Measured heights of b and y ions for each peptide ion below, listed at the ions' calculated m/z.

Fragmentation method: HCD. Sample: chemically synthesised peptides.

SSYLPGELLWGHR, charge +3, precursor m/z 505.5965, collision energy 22
```
175.071(13.04) "b(2)"
175.119(1.19) "y(1)"
278.143(0.71) "y(4)(2+)"
334.685(0.62) "y(5)(2+)"
338.135(12.93) "b(3)"
369.199(3.43) "y(3)"
391.227(0.98) "y(6)(2+)"
451.219(5.24) "b(4)"
484.259(2.08) "y(8)(2+)"
532.785(100.00) "y(9)(2+)"
555.279(6.21) "y(4)"
589.327(25.10) "y(10)(2+)"
668.363(1.82) "y(5)"
670.859(36.06) "y(11)(2+)"
714.375(4.82) "y(12)(2+)"
734.336(0.91) "b(7)"
781.447(1.30) "y(6)"
960.504(0.81) "b(9)"
967.511(0.78) "y(8)"
1064.564(3.38) "y(9)"
```

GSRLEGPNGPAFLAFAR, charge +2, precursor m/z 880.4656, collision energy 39
```
145.061(5.98) "b(2)"
175.119(100.00) "y(1)"
246.156(13.75) "y(2)"
301.162(13.75) "b(3)"
393.224(8.35) "y(3)"
464.262(9.53) "y(4)"
518.762(8.45) "b(11)(2+)"
543.289(21.67) "b(5)"
577.346(11.62) "y(5)"
724.414(7.31) "y(6)"
868.427(15.41) "b(9)"
892.504(15.39) "y(8)"
949.525(13.83) "y(9)"
1036.517(14.83) "b(11)"
1160.621(16.98) "y(11)"
1183.585(10.22) "b(12)"
1217.643(37.67) "y(12)"
1346.685(10.89) "y(13)"
1459.769(10.02) "y(14)"
```

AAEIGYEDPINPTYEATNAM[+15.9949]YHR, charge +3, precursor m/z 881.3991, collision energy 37
```
143.081(100.00) "b(2)"
175.119(23.39) "y(1)"
238.124(0.78) "y(3)(2+)"
272.124(87.84) "b(3)"
312.178(12.35) "y(2)"
385.208(3.85) "b(4)"
442.230(3.38) "b(5)"
454.706(0.91) "y(7)(2+)"
475.241(11.07) "y(3)"
490.224(2.16) "y(8)(2+)"
622.277(4.49) "y(4)"
636.277(1.30) "y(10)(2+)"
686.801(0.72) "y(11)(2+)"
693.314(4.34) "y(5)"
734.336(1.69) "b(7)"
735.328(5.26) "y(12)(2+)"
792.349(2.05) "y(13)(2+)"
807.357(6.57) "y(6)"
849.362(2.03) "b(8)"
897.417(1.54) "y(15)(2+)"
908.404(8.17) "y(7)"
979.441(12.05) "y(8)"
1108.484(9.97) "y(9)"
1271.547(7.45) "y(10)"
1372.595(2.91) "y(11)"
1469.648(17.74) "y(12)"
1583.691(3.97) "y(13)"
```

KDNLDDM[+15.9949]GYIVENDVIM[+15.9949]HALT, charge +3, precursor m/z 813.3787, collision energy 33
```
120.066(42.11) "y(1)"
233.150(12.38) "y(2)"
244.129(4.24) "b(2)"
351.159(2.56) "b(6)(2+)"
358.172(5.48) "b(3)"
424.676(21.75) "b(7)(2+)"
441.246(40.14) "y(4)"
453.187(21.47) "b(8)(2+)"
471.256(17.00) "b(4)"
534.719(28.00) "b(9)(2+)"
586.283(22.19) "b(5)"
588.281(26.34) "y(5)"
591.261(14.54) "b(10)(2+)"
640.795(5.46) "b(11)(2+)"
705.316(1.73) "b(12)(2+)"
800.433(11.93) "y(7)"
819.851(8.18) "b(14)(2+)"
848.345(13.42) "b(7)"
905.367(76.12) "b(8)"
915.460(10.90) "y(8)"
1029.503(16.06) "y(9)"
1068.430(100.00) "b(9)"
1158.546(14.83) "y(10)"
1181.514(61.28) "b(10)"
1257.614(8.88) "y(11)"
1280.583(9.80) "b(11)"
```

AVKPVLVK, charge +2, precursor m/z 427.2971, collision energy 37
```
147.113(67.48) "y(1)"
171.113(14.84) "b(2)"
246.181(35.42) "y(2)"
278.197(5.05) "y(5)(2+)"
342.244(7.18) "y(6)(2+)"
359.265(38.26) "y(3)"
396.261(1.95) "b(4)"
458.334(13.26) "y(4)"
495.329(11.56) "b(5)"
555.386(100.00) "y(5)"
608.413(11.07) "b(6)"
683.481(29.25) "y(6)"
782.550(1.60) "y(7)"
```

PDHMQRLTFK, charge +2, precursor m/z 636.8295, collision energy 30
```
147.113(20.69) "y(1)"
213.087(3.51) "b(2)"
294.181(19.23) "y(2)"
350.146(15.39) "b(3)"
395.229(7.99) "y(3)"
439.719(2.86) "b(7)(2+)"
490.243(16.32) "b(8)(2+)"
530.790(100.00) "y(8)(2+)"
563.777(12.92) "b(9)(2+)"
588.303(20.54) "y(9)(2+)"
792.473(13.51) "y(6)"
878.430(3.10) "b(7)"
923.513(26.20) "y(7)"
979.478(6.70) "b(8)"
1060.572(9.25) "y(8)"
1126.546(8.47) "b(9)"
1175.599(3.93) "y(9)"
```